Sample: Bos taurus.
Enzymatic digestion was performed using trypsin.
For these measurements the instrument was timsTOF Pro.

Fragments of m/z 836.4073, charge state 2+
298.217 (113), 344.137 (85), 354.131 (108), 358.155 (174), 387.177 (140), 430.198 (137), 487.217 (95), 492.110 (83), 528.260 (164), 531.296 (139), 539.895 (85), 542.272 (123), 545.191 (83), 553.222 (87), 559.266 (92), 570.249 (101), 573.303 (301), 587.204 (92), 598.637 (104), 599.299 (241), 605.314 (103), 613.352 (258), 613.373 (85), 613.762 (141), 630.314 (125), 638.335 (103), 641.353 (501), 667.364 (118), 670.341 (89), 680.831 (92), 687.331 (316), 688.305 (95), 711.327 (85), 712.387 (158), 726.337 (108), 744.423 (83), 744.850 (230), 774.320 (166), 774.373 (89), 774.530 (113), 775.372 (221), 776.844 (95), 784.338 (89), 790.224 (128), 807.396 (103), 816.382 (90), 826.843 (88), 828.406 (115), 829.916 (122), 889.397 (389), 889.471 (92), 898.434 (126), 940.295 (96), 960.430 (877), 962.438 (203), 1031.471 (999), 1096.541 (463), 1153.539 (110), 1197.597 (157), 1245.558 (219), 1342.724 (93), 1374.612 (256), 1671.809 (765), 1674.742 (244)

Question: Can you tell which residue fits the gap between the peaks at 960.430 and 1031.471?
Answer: Peak-to-peak difference 71.041; matches alanine (A), residue mass 71.037.

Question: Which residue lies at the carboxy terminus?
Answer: Arginine, symbol R.

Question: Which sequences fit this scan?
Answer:
  LALEDVAADSGGPVSDR	almost certain, 99%

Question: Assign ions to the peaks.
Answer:
- 573.303: y5
- 630.314: y6
- 687.331: y7
- 774.373: y8
- 889.397: y9
- 960.430: y10
- 1031.471: y11
- 1245.558: y13
- 1374.612: y14
- 298.217: b3
- 542.272: b5
- 641.353: b6
- 712.387: b7
- 898.434: b9
- 613.352: a6
- 1671.809: parent